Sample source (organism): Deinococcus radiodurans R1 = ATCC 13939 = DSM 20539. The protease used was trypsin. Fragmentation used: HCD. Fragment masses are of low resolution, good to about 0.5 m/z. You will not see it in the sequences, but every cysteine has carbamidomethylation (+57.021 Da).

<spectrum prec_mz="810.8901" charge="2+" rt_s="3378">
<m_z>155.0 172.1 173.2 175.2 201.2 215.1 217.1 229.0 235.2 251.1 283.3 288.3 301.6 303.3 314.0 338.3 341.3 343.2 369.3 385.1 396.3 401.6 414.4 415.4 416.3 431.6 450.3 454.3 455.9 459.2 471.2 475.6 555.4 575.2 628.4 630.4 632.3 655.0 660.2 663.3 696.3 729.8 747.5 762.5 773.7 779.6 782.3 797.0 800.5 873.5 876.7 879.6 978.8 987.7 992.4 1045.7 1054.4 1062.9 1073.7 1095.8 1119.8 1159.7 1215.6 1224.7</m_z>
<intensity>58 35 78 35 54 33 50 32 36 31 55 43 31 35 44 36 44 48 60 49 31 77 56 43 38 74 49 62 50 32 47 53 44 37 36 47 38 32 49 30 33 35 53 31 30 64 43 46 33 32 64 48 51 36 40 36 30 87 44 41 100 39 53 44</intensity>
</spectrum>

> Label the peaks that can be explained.
343.2 [y3], 414.4 [y4], 630.4 [y6], 876.7 [y8], 1062.9 [y10], 1119.8 [y11], 173.2 [b2]

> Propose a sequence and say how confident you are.
ATEAEGGEVFTDAPVK
Probability: 0.99

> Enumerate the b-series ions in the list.
b2.